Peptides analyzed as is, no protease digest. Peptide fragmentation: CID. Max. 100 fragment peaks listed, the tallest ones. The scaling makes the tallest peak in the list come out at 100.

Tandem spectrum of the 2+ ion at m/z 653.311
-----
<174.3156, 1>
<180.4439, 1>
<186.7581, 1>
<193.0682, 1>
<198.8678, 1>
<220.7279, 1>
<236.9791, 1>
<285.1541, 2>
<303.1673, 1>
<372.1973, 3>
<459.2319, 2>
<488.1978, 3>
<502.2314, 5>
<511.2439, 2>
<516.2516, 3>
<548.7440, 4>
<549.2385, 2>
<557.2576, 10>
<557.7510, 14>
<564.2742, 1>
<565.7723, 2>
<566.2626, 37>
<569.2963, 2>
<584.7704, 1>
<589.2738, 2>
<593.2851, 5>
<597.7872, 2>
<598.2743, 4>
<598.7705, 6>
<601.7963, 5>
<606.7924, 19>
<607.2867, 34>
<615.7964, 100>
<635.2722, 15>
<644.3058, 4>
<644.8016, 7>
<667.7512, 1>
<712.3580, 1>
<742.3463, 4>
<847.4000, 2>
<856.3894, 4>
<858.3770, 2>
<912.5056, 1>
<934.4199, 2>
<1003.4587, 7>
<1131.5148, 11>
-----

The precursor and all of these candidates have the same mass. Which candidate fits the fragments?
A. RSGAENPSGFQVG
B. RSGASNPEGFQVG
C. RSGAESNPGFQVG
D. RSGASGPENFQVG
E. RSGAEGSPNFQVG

D
Matched ions (b and y): 9 for A, 11 for B, 9 for C, 14 for D and 11 for E.

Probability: 99%
Fragment matches: 285.15 (y(3)-H2O); 303.17 (y(3)); 372.20 (b(4)); 459.23 (b(5)); 502.23 (b(10)²⁺); 516.25 (b(6)); 557.26 (b(11)-H2O²⁺); 557.75 (b(11)-NH3²⁺); 564.27 (y(5)); 566.26 (b(11)²⁺); 606.79 (b(12)-H2O²⁺); 607.29 (b(12)-NH3²⁺); 615.80 (b(12)²⁺); 644.31 (parent-H2O²⁺); 644.80 (parent-NH3²⁺); 742.35 (b(8)); 847.40 (y(8)); 856.39 (b(9)); 934.42 (y(9)); 1003.46 (b(10)); 1131.51 (b(11))